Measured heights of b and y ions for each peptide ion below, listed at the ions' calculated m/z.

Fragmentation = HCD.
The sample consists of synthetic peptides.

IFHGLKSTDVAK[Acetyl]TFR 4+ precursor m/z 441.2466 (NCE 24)
175.119  80 = y1+
297.174  160 = y4++
322.187  270 = y2+
332.692  130 = y5++
333.847  40 = b9+++
398.219  80 = b3+
423.235  1000 = y3+
455.240  30 = b4+
500.267  450 = b9++
501.276  70 = y13+++
549.801  490 = b10++
550.298  290 = y14+++
568.324  90 = b5+
585.319  240 = b11++
593.341  540 = y4+
664.378  120 = y5+
670.372  30 = b12++
999.526  20 = b9+

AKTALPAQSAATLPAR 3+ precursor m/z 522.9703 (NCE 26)
172.108  40 = y3++
175.119  50 = y1+
200.139  130 = b2+
228.650  20 = y4++
291.684  130 = b6++
301.187  40 = b3+
314.692  30 = y6++
327.203  70 = b7++
343.209  660 = y3+
372.224  60 = b4+
391.232  80 = b8++
434.748  90 = b9++
456.293  280 = y4+
457.756  30 = y9++
470.267  40 = b10++
485.308  500 = b5+
505.785  30 = b11++
541.801  270 = y11++
556.309  30 = b12++
557.341  790 = y5+
582.361  30 = b6+
598.343  40 = y12++
628.378  1000 = y6+
653.398  250 = b7+
699.415  290 = y7+
781.457  130 = b8+
786.447  530 = y8+
868.489  90 = b9+
914.505  50 = y9+
939.526  80 = b10+
1010.563  40 = b11+
1111.611  30 = b12+

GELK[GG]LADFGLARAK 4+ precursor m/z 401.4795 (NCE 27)
147.113  50 = y1+
187.071  480 = b2+
218.150  20 = y2+
223.148  20 = y4++
254.826  20 = y7+++
271.650  90 = b4++
279.690  90 = y5++
293.168  10 = y8+++
300.155  270 = b3+
308.200  280 = y6++
316.847  10 = y9+++
328.192  20 = b5++
354.542  20 = y10+++
363.711  10 = b6++
374.251  70 = y3+
381.735  780 = y7++
435.254  120 = y11+++
439.248  700 = y8++
445.288  540 = y4+
472.949  190 = y12+++
474.767  750 = y9++
486.268  10 = b13+++
515.963  10 = y13+++
531.309  490 = y10++
542.293  270 = b4+
558.372  250 = y5+
615.394  1000 = y6+
652.378  80 = y11++
655.377  200 = b5+
762.462  190 = y7+
841.441  20 = b7+
877.489  140 = y8+
948.526  70 = y9+
1061.610  10 = y10+